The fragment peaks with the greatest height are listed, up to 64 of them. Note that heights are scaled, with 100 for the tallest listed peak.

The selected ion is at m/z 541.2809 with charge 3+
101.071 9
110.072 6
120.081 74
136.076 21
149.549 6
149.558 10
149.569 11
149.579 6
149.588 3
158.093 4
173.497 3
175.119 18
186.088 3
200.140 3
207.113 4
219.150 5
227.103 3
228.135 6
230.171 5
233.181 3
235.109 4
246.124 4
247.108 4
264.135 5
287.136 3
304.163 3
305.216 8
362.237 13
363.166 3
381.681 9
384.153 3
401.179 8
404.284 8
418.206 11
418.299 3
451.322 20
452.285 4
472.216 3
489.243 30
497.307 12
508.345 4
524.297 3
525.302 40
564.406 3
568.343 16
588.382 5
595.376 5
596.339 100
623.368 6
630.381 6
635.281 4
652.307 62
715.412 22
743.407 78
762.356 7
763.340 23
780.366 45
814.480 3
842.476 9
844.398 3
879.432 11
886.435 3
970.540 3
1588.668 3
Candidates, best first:
1. (+304.21)-GYAFVQYANER, probability 0.99
Mods: a TMTpro tag on the N-terminus
Calculated monoisotopic mass: 1620.8221 Da
Share of listed intensity explained: 81%
Cleavages seen: 10 of 10
Taxon: Mus musculus
Order not shown by the fragments: none
Fragment assignments:
y1	175.119
y2	304.163
y3	418.206
y4	489.243
y5	652.307
y6	780.366
y7	879.432
b1	362.237
b2	525.302
b3	596.339
b4	743.407
b5	842.476
b6	970.540
y1-NH3	158.093
y2-NH3	287.136
y3-NH3	401.179
y4-NH3	472.216
y5-NH3	635.281
y6-H2O	762.356
y6-NH3	763.340
y6-H2O++	381.681
a2	497.307
a3	568.343
a4	715.412
a5	814.480
internal AN	186.088
internal VQ-CO	200.140
internal YA-CO	207.113
internal VQ	228.135
internal YA	235.109
internal QYA	363.166
imm. Q	101.071
imm. F	120.081
imm. Y	136.076
tag ion	305.216

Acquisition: Sample species: Mus musculus. The sample was digested using trypsin. The spectra come from Orbitrap Fusion, and fragmentation was by HCD.